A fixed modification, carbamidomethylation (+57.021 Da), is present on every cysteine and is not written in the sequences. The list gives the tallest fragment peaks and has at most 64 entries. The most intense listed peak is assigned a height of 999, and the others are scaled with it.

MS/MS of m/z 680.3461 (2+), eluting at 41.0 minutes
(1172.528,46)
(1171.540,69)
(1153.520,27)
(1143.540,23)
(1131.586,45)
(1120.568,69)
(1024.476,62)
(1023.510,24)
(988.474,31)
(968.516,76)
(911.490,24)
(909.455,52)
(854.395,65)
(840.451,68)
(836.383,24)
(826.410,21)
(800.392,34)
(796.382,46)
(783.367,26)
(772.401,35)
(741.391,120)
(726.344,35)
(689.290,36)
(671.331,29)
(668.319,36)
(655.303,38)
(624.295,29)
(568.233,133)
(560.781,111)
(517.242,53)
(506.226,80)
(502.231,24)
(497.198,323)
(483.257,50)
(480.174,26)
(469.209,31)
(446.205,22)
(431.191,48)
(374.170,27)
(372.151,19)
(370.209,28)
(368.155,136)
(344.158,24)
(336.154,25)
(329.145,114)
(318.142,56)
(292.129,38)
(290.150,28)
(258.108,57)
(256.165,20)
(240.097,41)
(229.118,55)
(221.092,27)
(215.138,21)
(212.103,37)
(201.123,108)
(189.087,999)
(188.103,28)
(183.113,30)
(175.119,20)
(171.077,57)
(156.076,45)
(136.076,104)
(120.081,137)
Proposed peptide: EVYGAVGSQVTLH - 99%
PTMs: none; Elemental formula: C60H94N16O20; Theoretical neutral mass: 1358.6830 Da; Share of listed intensity explained: 18%; Bonds covered: 7 of 12; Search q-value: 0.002; Protein's organism: Rattus norvegicus; Observed mass: 1358.678 Da
Annotated peaks:
y1	156.076
y3	370.209
y7	741.391
y8	840.451
y9	911.490
y10	968.516
y11	1131.586
b2	229.118
b3-H2O	374.170
b4-H2O	431.191
b5-H2O	502.231
a2	201.123
immonium Y	136.076

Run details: The sample originates from Rattus norvegicus. Conditions of this sample: material: decellularized polycaprolactone fiber reinforced biotube. Protease for the digest: trypsin. MS2 spectra: HCD, acquired on Orbitrap Fusion.